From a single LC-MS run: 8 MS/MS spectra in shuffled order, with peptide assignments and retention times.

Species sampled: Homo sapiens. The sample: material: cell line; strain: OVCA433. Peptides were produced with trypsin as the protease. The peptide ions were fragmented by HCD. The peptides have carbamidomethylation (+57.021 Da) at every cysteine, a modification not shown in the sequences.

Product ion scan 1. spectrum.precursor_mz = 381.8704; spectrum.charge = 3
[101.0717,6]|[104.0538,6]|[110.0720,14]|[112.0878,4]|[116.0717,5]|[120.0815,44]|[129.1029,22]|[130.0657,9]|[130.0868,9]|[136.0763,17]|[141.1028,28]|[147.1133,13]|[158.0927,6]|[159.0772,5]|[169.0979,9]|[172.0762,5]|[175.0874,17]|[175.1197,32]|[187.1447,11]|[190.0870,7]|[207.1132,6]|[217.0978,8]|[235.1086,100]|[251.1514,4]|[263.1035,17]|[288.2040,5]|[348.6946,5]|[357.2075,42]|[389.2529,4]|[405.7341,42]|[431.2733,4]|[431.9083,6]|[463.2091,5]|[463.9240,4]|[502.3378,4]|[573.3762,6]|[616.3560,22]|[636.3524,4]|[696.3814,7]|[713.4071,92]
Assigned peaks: y1 +R 175.12, y3 +QK 431.27, y5 +GQ 616.36, y6 +P 713.41, y6++ 357.21, y7++ +P 405.73, b2 +DF 263.10, y1-NH3 158.09, y6-NH3 696.38, y6-NH3++ 348.69, a2 235.11, AP-CO internal 141.10, AP internal 169.10, PPGQQK internal 636.35, immonium Q 101.07, immonium R-NH3 112.09, immonium F 120.08
Peptide call: DFAPPGQQKR
Estimated confidence: 99%
Lower-ranked matches: none
Elution time: 51.1 minutes

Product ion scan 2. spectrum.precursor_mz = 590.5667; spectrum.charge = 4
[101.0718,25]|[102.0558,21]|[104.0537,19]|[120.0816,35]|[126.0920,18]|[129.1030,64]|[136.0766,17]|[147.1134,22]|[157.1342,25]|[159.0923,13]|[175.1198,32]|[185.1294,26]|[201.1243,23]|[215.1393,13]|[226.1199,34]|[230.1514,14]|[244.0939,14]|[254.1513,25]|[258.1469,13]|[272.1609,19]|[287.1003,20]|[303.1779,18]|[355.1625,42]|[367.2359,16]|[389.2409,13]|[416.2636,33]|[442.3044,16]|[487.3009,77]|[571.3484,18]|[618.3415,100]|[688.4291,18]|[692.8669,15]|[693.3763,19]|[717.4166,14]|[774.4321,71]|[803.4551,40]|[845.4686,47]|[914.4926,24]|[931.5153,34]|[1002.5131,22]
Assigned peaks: y1 +R 175.12, y2 +Q 303.18, y3 +L 416.26, y4 +A 487.30, y5 +M 618.34, y6 +V 717.42, y7 +G 774.43, y8 +A 845.47, b2 +TK 230.15, b4 +VI 442.30, b5 +E 571.35, b9 1002.51, QD internal 244.09, GND internal 287.10, immonium Q 101.07, immonium E 102.06, immonium M 104.05
Peptide call: TKVIESTQDLGNDLAGVMALQR
Estimated confidence: 99%
Lower-ranked matches: none
Probably mixed in: IASLPQEVQDVSLLEK [z=3] - y1 147.11, b2 185.13, b3 272.16, y3 389.24, y6 688.43, y7 803.46, y8 931.52
Elution time: 200.9 minutes

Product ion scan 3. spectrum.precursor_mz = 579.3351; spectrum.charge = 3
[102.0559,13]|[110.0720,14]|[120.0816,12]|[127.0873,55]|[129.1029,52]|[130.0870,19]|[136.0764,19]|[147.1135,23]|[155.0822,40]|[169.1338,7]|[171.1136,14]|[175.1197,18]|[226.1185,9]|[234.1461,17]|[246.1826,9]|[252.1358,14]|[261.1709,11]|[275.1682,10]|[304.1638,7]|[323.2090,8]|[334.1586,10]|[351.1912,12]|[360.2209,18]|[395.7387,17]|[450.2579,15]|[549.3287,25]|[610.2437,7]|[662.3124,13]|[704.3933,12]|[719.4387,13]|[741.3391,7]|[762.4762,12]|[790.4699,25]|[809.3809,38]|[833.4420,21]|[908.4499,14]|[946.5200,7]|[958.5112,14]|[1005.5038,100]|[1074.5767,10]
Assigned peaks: y1 +K 147.11, y2 +S 234.15, y6 704.39, y7 +E 833.44, y8 +I 946.52, y10 +GA 1074.58, b3 +GRH 351.19, b4 +V 450.26, b5 +V 549.33, b5++ 275.17, b7 +LG 719.44, b7++ 360.22, b8 +A 790.47, b8++ 395.74, y1-H2O 129.10, y1-NH3 130.09, b3-NH3 334.16, a8 762.48, immonium E 102.06, immonium H 110.07
Peptide call: GRHVVLGAIENKVESK
Estimated confidence: 99%
Lower-ranked matches: none
Elution time: 86.9 minutes

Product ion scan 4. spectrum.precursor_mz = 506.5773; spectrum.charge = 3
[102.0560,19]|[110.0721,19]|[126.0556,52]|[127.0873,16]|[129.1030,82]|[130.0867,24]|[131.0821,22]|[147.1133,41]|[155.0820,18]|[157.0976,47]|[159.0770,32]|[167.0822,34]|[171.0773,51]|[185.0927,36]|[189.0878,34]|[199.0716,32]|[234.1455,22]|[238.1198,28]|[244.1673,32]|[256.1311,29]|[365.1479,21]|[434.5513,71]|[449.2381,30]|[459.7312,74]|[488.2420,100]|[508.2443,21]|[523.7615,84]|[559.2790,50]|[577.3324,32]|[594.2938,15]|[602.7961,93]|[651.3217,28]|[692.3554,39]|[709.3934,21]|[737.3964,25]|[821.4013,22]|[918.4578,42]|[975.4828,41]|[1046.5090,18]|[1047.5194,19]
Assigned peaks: y1 +K 147.11, y2 +S 234.15, y4 +SQ 449.24, y5 +K 577.33, y6 +D 692.36, y7 +E 821.40, y8 +P 918.46, y8++ 459.73, y9 +G 975.48, y9++ 488.24, y10 +A 1046.51, y10++ 523.76, y11++ +A 559.28, y12++ +S 602.80, y13++ +P 651.32, y13+++ 434.55, y1-H2O 129.10, y1-NH3 130.09, b2-H2O 199.07, a1 102.06, a2 189.09, GP-CO internal 127.09, SA-CO internal 131.08, GP internal 155.08, SP-CO internal 157.10, SA internal 159.08, SP-H2O internal 167.08, SP internal 185.09, PSA-H2O internal 238.12, PSA internal 256.13, y10 13C 1047.52
Peptide call: ESPSAAGPEDKSQSK
Estimated confidence: 99%
Lower-ranked matches: none
Elution time: 22.7 minutes

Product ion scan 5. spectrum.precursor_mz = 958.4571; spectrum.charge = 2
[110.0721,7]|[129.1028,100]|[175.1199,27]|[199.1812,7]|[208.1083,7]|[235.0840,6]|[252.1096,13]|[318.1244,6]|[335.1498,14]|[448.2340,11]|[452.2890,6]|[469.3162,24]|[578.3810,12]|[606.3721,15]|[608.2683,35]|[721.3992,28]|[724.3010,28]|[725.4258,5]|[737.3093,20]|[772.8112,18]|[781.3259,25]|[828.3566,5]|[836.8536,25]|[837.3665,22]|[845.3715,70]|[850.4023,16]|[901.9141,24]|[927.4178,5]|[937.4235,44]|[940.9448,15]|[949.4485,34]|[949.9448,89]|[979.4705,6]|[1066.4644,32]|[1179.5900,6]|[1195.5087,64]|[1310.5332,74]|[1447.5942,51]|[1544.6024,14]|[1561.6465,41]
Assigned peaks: y1 +R 175.12, y2 +C 335.15, y3 +L 448.23, y4 +C 608.27, y5 +E 737.31, y6 +L 850.40, y7 +S 937.42, y8 +E 1066.46, y9 +E 1195.51, y10 +D 1310.53, y11 +H 1447.59, y11++ 724.30, y12 +N 1561.65, y12++ 781.33, y13++ +K 845.37, y14++ +L 901.91, b4 469.32, b5 +H 606.37, b6 +D 721.40, b10 1179.59, y2-NH3 318.12, y12-NH3 1544.60, y12-NH3++ 772.81, y13-NH3++ 836.85, b4-NH3 452.29, a2 199.18, a5 578.38, precursor-H2O++ 949.45, precursor-NH3++ 949.94, NH internal 252.11, immonium H 110.07
Peptide call: LLKNHDEESLECLCR
Estimated confidence: 99%
Lower-ranked matches: none
Elution time: 95.9 minutes

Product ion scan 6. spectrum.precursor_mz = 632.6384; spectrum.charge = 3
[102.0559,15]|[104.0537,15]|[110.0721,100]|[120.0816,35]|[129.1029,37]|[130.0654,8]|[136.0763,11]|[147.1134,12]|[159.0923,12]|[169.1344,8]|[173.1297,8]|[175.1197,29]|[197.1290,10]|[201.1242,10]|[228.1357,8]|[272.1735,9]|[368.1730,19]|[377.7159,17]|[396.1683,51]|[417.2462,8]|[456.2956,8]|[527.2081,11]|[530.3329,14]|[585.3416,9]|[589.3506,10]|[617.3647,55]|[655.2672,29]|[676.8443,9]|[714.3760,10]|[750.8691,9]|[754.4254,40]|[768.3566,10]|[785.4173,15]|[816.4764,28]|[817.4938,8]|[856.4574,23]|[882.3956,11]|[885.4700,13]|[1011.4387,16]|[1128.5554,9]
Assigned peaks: y1 +R 175.12, y3 +LE 417.25, y4 +L 530.33, y5 +S 617.36, y6 +H 754.43, y6++ 377.72, y7 +M 885.47, y9 +NE 1128.56, y12++ +MQL 750.87, b3 +[Gln->pyro-Glu]-QFH 396.17, b4 +M 527.21, b5 +Q 655.27, b6 +L 768.36, b7 +N 882.40, b8 +E 1011.44, y11-NH3++ 676.84, a3 368.17, SL-CO internal 173.13, SL internal 201.12, LN internal 228.14, immonium E 102.06, immonium M 104.05, immonium H 110.07, immonium F 120.08
Peptide call: [Gln->pyro-Glu]-QFHMQLNEMHSLLER
Estimated confidence: 99%
Lower-ranked matches: none
Elution time: 200.2 minutes

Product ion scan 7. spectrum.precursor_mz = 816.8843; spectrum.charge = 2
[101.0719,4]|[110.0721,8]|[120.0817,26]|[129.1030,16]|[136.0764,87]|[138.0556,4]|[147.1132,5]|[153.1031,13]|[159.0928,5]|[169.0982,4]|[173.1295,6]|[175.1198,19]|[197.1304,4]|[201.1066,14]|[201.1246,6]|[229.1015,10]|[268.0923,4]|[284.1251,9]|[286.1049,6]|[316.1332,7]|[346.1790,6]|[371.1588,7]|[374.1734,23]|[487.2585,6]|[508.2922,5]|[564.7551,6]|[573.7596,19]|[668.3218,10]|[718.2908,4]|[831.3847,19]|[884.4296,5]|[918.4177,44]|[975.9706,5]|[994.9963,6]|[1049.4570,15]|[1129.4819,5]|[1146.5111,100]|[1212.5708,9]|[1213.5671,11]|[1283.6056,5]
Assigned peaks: y1 +R 175.12, y4 +YAV 508.29, y5 +C 668.32, y6 +Y 831.38, y7 +S 918.42, y8 +M 1049.46, y9 +P 1146.51, y9++ 573.76, b3 +[Gln->pyro-Glu]-QVY 374.17, b4 +L 487.26, y9-NH3 1129.48, y9-H2O++ 564.76, a3 346.18, PM-CO internal 201.11, PM internal 229.10, PMS internal 316.13, immonium Q 101.07, immonium Y 136.08
Peptide call: [Gln->pyro-Glu]-QVYLPMSYCYAVR
Estimated confidence: 99%
Lower-ranked matches: none
Elution time: 226.8 minutes

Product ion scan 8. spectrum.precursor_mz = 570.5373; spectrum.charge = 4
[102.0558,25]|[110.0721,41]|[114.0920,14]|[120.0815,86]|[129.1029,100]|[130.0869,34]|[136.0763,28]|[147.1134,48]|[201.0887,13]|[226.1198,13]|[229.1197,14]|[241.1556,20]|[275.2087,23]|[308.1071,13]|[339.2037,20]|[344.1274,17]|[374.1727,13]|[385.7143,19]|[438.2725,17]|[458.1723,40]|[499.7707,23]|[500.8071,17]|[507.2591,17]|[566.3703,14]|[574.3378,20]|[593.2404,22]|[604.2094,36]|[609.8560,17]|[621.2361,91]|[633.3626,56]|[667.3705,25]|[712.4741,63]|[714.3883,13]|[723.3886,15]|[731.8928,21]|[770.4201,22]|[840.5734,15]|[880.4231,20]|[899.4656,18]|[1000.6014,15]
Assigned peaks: y1 +K 147.11, y2 +K 275.21, y6 712.47, y7 +K 840.57, y8 +C 1000.60, y8++ 500.81, y9++ +F 574.34, y10++ +A 609.86, y11++ +D 667.37, y12++ +E 731.89, b4 458.17, b5 +Y 621.24, y1-H2O 129.10, y1-NH3 130.09, b5-NH3 604.21, a5 593.24, PQ internal 226.12, VE internal 229.12, FC internal 308.11, PQL internal 339.20, PMD internal 344.13, PQLV internal 438.27, PQLVK internal 566.37, immonium E 102.06, immonium F 120.08, immonium Y 136.08
Peptide call: NPMDYPVEDAFCKPQLVKK
Estimated confidence: 99%
Lower-ranked matches: none
Elution time: 143.5 minutes